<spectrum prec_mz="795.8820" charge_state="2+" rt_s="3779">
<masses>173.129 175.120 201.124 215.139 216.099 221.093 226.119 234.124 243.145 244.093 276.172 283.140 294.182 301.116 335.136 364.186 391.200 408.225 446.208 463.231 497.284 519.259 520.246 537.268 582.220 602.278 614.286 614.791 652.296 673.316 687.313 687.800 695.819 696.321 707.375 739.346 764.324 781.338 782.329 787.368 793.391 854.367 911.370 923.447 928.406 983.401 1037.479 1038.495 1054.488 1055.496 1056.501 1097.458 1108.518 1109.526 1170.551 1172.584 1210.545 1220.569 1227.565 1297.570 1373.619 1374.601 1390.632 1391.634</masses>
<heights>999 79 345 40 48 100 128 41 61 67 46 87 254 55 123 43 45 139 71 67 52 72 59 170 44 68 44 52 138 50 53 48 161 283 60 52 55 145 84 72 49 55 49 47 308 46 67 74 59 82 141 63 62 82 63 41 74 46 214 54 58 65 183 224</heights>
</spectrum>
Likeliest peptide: SIYGNKFEDENFK (0.99)
Mods: none | Elemental formula: C72H103N17O24 | Calculated monoisotopic mass: 1589.7362 Da | Explained intensity: 70% | Measured neutral mass: 1589.749 Da | Residues the ladder does not order: S1-I2, F12-K13
Peak identities:
y2	294.182
y3	408.225
y4	537.268
y5	652.296
y6	781.338
y7	928.406
y8	1056.501
y9	1170.551
y10	1227.565
y10^2+	614.286
y11	1390.632
y11^2+	695.819
b2	201.124
b3	364.186
b9	1054.488
b11	1297.570
y2-18	276.172
y3-17	391.200
y4-18	519.259
y4-17	520.246
y8-18	1038.495
y10-17	1210.545
y11-17^2+	687.313
b7-17	793.391
a2	173.129
parent-17^2+	787.368
int EN-28	216.099
int YG	221.093
int NK	243.145
int EN	244.093
int YGN	335.136
int YGNK	463.231
y10^2+ M+1	614.791
y11 M+1	1391.634

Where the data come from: Protease used: trypsin. Run on Q Exactive.